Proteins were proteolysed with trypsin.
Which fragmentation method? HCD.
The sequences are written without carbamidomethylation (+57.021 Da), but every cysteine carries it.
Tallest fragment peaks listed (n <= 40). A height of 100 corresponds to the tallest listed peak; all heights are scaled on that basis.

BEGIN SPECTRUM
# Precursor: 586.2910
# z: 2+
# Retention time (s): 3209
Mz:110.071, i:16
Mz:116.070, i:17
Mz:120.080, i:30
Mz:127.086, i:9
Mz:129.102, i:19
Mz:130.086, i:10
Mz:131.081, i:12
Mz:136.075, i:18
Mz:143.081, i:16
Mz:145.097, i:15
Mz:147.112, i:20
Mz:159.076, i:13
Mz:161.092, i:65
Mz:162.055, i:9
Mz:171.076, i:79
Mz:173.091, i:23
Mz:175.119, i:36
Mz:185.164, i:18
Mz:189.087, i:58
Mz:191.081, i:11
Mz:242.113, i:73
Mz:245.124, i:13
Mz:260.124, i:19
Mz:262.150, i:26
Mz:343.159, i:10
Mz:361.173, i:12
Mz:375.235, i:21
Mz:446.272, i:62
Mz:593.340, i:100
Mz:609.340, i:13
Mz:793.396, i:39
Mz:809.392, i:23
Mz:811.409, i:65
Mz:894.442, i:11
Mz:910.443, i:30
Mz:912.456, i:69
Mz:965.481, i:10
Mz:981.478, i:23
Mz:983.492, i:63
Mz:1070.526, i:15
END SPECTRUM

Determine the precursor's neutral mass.
From (m/z − 1.00728) × 2 we get 1170.567 Da.

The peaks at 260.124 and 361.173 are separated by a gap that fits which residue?
Subtraction gives 101.049, which matches the residue mass of threonine (T) (101.048).

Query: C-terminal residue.
R (arginine).

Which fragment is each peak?
175.119 y1+ +R; 262.150 y2+ +S; 375.235 y3+ +L; 446.272 y4+ +A; 593.340 y5+ +F; 811.409 y6+ +W(+31.99); 912.456 y7+ +T; 983.492 y8+ +A; 1070.526 y9+ +S; 189.087 b2+ +TS; 260.124 b3+ +A; 361.173 b4+ +T; 245.124 y2-NH3+; 793.396 y6-H2O+; 894.442 y7-H2O+; 965.481 y8-H2O+; 171.076 b2-H2O+; 242.113 b3-H2O+; 343.159 b4-H2O+; 161.092 a2+; 131.081 int. SA-CO; 145.097 int. AT-CO; 159.076 int. SA; 173.091 int. AT; 120.080 immonium F

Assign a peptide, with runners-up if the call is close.
1. TSATW(+31.99)FALSR | 90%

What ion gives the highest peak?
mz=593.340; ion=y5+; description=the last 5 residues (FALSR), charge 1+

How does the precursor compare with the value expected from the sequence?
We calculate m/z 586.2907, so the error is +0.4 ppm.

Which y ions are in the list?
y1, y2, y3, y4, y5, y6, y7, y8 and y9.

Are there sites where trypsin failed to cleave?
No missed sites.